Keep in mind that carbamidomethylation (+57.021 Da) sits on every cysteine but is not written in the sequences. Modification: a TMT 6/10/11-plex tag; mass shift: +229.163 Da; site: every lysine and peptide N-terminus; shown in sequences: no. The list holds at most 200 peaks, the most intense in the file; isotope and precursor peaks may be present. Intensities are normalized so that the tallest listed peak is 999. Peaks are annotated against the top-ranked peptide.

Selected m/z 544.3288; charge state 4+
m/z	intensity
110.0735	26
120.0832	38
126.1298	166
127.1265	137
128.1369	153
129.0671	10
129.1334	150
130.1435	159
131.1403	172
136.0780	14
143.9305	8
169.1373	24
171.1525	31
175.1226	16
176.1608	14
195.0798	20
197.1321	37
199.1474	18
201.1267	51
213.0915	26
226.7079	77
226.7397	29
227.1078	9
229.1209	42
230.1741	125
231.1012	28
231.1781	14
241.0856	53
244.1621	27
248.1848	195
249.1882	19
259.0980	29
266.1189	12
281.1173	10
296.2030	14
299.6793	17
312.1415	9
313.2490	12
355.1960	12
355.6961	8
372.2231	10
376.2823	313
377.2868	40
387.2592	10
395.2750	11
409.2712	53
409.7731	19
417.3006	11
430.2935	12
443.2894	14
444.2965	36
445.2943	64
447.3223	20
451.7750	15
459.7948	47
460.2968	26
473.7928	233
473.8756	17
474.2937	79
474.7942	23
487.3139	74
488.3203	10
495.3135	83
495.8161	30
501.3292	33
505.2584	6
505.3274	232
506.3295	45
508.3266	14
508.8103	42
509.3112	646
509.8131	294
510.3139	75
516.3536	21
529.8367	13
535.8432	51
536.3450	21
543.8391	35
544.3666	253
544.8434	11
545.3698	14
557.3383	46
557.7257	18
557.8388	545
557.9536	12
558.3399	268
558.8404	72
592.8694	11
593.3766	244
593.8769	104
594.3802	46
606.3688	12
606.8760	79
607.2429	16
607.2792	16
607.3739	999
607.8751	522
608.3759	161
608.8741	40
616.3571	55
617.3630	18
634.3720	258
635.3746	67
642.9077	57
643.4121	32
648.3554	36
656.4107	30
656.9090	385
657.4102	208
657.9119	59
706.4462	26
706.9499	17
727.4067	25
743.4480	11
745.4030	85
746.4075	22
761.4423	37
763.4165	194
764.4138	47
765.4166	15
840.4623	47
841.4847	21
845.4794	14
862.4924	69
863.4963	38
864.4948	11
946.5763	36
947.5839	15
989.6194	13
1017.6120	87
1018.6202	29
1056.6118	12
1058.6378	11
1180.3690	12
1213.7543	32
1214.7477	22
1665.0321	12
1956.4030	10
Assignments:
126.1298 tag reporter
127.1265 tag reporter
128.1369 tag reporter
129.1334 tag reporter
130.1435 tag reporter
131.1403 tag reporter
169.1373 internal-PV-28
171.1525 internal-VV-28
197.1321 internal-PV
199.1474 internal-VV
201.1267 internal-VE-28
213.0915 internal-TE-18
229.1209 internal-VE
230.1741 cleaved tag
231.1012 internal-TE
231.1781 cleaved tag isotope
241.0856 internal-EE-18
244.1621 y2-18^2+
259.0980 internal-EE
296.2030 internal-PVV
376.2823 y1
377.2868 y1 isotope
395.2750 internal-PVVV
409.2712 b3^2+
409.7731 b3^2+ isotope
473.7928 b4^2+
474.2937 b4^2+ isotope
474.7942 b4^2+ 2nd isotope
487.3139 y2-18
488.3203 y2-18 isotope
505.3274 y2
506.3295 y2 isotope
509.3112 b5^2+
509.8131 b5^2+ isotope
510.3139 b5^2+ 2nd isotope
557.8388 b6^2+
558.3399 b6^2+ isotope
558.8404 b6^2+ 2nd isotope
607.3739 b7^2+
607.8751 b7^2+ isotope
608.3759 b7^2+ 2nd isotope
608.8741 b7^2+ 3rd isotope
616.3571 y3-18
617.3630 y3-18 isotope
634.3720 y3
635.3746 y3 isotope
656.9090 b8^2+
657.4102 b8^2+ isotope
657.9119 b8^2+ 2nd isotope
706.4462 b9^2+
706.9499 b9^2+ isotope
745.4030 y4-18
746.4075 y4-18 isotope
763.4165 y4
764.4138 y4 isotope
765.4166 y4 2nd isotope
862.4924 y5
863.4963 y5 isotope
864.4948 y5 2nd isotope
946.5763 b4
947.5839 b4 isotope
989.6194 a5
1017.6120 b5
1018.6202 b5 isotope
Rank 1: KTEEAPVVVEEEK - 0.99
Elemental formula: C88[13C]12H167N18[15N]3O31; Precursor error: +18.9 ppm; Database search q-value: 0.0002; Residues whose order the peaks leave open: K1-E3

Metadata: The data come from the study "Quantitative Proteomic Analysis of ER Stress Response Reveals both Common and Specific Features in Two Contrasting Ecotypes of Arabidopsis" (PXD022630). Sample: Arabidopsis thaliana. Recorded for this sample: material: whole seedlings. Proteins were subjected to digestion with trypsin. Fragmentation by HCD; spectra measured on Q Exactive.